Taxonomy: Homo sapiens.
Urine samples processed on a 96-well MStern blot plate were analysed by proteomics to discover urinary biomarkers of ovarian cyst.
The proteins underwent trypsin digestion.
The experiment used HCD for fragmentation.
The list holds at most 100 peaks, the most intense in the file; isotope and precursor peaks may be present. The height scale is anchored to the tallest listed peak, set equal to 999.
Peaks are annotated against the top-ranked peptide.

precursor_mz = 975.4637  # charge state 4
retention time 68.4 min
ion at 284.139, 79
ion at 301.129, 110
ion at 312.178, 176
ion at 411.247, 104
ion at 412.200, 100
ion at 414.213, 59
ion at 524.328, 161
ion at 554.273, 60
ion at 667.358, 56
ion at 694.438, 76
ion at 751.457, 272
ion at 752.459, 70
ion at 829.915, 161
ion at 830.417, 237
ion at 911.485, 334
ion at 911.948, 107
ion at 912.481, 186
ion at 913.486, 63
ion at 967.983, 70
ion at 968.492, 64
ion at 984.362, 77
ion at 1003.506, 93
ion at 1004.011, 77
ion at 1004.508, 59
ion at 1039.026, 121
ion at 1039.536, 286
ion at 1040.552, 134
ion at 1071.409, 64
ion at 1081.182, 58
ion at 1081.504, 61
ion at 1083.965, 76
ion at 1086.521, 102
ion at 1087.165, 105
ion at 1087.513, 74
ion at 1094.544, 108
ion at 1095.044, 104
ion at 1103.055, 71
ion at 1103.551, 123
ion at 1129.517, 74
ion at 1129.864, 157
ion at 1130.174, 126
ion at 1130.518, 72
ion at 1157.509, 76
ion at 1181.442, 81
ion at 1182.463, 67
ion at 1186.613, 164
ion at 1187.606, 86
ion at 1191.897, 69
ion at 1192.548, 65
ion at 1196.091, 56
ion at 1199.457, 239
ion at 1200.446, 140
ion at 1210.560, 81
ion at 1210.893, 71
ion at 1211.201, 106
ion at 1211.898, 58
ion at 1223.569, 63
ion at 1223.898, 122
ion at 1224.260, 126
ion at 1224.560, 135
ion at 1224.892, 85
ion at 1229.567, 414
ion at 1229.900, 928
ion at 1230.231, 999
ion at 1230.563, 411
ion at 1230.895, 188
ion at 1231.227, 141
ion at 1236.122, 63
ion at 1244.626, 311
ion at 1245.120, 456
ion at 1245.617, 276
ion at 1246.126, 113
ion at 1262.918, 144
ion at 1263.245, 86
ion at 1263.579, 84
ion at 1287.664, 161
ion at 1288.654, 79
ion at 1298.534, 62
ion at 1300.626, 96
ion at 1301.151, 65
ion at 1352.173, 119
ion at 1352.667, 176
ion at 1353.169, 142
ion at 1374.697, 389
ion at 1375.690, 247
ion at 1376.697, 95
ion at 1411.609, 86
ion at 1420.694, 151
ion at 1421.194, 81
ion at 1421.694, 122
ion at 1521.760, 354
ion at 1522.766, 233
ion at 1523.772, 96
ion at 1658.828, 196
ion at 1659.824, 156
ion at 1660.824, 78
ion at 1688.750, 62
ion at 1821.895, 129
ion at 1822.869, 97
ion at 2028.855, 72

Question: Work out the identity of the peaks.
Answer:
| m/z | ion |
|---|---|
| 312.18 | y2 |
| 411.25 | y3 |
| 524.33 | y4 |
| 694.44 | y6 |
| 751.46 | y7 |
| 911.49 | y8 |
| 1039.54 | y9 |
| 1186.61 | y10 |
| 1287.66 | y11 |
| 1374.70 | y12 |
| 1521.76 | y13 |
| 1658.83 | y14 |
| 829.92 | y14(2+) |
| 1821.90 | y15 |
| 967.98 | y16(2+) |
| 1003.51 | y17(2+) |
| 1039.03 | y18(2+) |
| 1103.06 | y19(2+) |
| 1196.09 | y20(2+) |
| 1244.63 | y21(2+) |
| 1352.17 | y23(2+) |
| 1420.69 | y24(2+) |
| 1086.52 | y27(3+) |
| 1129.52 | y28(3+) |
| 1210.56 | y30(3+) |
| 1229.57 | y31(3+) |
| 1411.61 | b12 |
| 1094.54 | y19-17(2+) |
| 1236.12 | y21-17(2+) |
| 284.14 | PW internal |
| 301.13 | YH internal |
| 412.20 | QPW internal |
| 414.21 | LYH internal |
| 554.27 | PWQAA internal |
| 667.36 | PWQAAL internal |
| 752.46 | y7 iso1 |
| 830.42 | y14(2+) iso1 |
| 912.48 | y8 iso1 |
| 913.49 | y8 iso2 |
| 968.49 | y16(2+) iso1 |
| 1004.01 | y17(2+) iso1 |
| 1004.51 | y17(2+) iso2 |
| 1095.04 | y19-17(2+) iso1 |
| 1103.55 | y19(2+) iso1 |
| 1187.61 | y10 iso1 |
| 1210.89 | y30(3+) iso1 |
| 1229.90 | y31(3+) iso1 |
| 1230.23 | y31(3+) iso2 |
| 1230.56 | y31(3+) iso3 |
| 1245.12 | y21(2+) iso1 |
| 1245.62 | y21(2+) iso2 |
| 1246.13 | y21(2+) iso3 |
| 1352.67 | y23(2+) iso1 |
| 1353.17 | y23(2+) iso2 |
| 1375.69 | y12 iso1 |
| 1376.70 | y12 iso2 |
| 1421.19 | y24(2+) iso1 |
| 1421.69 | y24(2+) iso2 |
| 1522.77 | y13 iso1 |
| 1523.77 | y13 iso2 |
| 1659.82 | y14 iso1 |
| 1660.82 | y14 iso2 |

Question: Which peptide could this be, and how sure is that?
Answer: IVGGWEC(cam)EQHSQPWQAALYHFSTFQC(cam)GGILVHR (prob. 99%)